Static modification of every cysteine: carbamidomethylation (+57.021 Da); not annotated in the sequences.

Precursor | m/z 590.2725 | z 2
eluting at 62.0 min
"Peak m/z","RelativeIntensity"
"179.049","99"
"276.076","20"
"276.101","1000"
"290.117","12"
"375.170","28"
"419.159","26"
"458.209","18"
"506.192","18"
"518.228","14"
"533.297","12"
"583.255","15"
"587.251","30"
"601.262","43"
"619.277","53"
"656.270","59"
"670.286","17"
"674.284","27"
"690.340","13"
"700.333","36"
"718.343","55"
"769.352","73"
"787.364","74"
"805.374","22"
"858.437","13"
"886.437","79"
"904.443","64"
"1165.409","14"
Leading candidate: TGMESLVSVPC
Conf.: 0.99
Could also be: none close
Calculated monoisotopic mass: 1178.5311 Da
Mass error: -0.6 ppm
Intensity explained: 83%
Bond coverage: 8 of 10
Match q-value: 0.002
Protein match: Pre-mRNA-splicing factor ATP-dependent RNA helicase-like protein cdc28 (cdc28, Q10752)
Taxon: Schizosaccharomyces pombe
Neutral mass: 1178.530 Da
Peptide ends: one end was not made by the enzyme
Explained peaks:
mz,ion
276.101,y(2)
179.049,y(1)
886.437,b(9)-H2O
787.364,b(8)-H2O
904.443,b(9)
718.343,b(7)
619.277,b(6)
601.262,b(6)-H2O
700.333,b(7)-H2O
375.170,y(3)
419.159,b(4)
805.374,b(8)
506.192,b(5)
290.117,b(3)

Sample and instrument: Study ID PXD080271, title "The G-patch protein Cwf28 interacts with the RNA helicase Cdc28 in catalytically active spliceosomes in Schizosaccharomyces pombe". Taxon: Schizosaccharomyces pombe. Conditions of this sample: strain: h- cwf28-TAP::KanMX4; genotype: Cwf28 C-terminally TAP-tagged; material: tandem affinity purification eluate from cells; treatment: bait: Cwf28-TAP; medium: YE + 5S, 32 °C; extract: tandem affinity purification, tryptic digest. The proteins were cleaved with trypsin. Instrument: LTQ Orbitrap Elite, HCD.